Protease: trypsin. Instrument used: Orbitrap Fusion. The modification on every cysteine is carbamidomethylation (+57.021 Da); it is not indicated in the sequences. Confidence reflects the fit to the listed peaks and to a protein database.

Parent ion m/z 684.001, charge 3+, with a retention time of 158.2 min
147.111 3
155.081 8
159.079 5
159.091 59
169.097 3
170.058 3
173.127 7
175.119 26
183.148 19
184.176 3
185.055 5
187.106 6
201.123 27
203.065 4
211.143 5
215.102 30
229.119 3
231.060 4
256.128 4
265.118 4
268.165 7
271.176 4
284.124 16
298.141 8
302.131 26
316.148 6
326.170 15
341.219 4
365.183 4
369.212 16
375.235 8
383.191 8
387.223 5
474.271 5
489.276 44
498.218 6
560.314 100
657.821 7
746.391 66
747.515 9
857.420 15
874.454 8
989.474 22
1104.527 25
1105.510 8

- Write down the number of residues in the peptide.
  18 residues.

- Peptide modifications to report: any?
  No, nothing to report.

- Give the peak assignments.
  y1 = 175.119; y3 = 375.235; y4 = 489.276; y5 = 560.314; y6 = 746.391; y7 = 874.454; y8 = 989.474; y11^2+ = 657.821; b2 = 215.102; b3 = 302.131; y2-17 = 271.176; y6-17^2+ = 365.183; y7-17 = 857.420; b3-18 = 284.124; a2 = 187.106; internal GP = 155.081; internal SL-28 = 173.127; internal PL-28 = 183.148; internal DS-18 = 185.055; internal SL = 201.123; internal DS = 203.065; internal PL = 211.143; internal LD = 229.119; internal DD = 231.060; internal TGP = 256.128; internal YT = 265.118; internal GPL = 268.165; internal DSL-18 = 298.141; internal DSL = 316.148; internal PLD = 326.170; internal TGPL = 369.212; internal GPLD = 383.191; imm. W = 159.091

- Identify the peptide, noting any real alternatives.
  VDSLYTGPLDDQWANSIR (0.99)